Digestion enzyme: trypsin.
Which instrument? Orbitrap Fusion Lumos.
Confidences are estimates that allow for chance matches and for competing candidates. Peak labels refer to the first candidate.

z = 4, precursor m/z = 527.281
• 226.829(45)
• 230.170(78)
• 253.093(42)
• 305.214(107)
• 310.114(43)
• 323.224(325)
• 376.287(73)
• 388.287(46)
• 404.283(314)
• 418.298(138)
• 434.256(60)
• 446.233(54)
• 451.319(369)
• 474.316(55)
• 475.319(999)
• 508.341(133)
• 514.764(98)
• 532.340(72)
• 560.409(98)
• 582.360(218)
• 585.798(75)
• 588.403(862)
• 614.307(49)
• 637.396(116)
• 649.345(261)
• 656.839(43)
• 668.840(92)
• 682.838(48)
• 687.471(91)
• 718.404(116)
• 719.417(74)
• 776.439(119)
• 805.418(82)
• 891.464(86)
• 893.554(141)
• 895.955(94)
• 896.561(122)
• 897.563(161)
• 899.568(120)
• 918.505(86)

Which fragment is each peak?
{"y1 +K(+304.21)": 451.319, "y2 +G": 508.341, "b1 +(+304.21)-I": 418.298, "b2 +N": 532.340, "b4 +EG": 718.404, "cleaved tag": 305.214}

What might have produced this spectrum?
(+304.21)-INEGPYQFESEGK(+304.21) 0.99

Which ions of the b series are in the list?
b1, b2 and b4.

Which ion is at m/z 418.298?
The annotation at m/z 418.298 is b1, which stands for the first residue (I), charge 1+.

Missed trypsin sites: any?
No site was missed.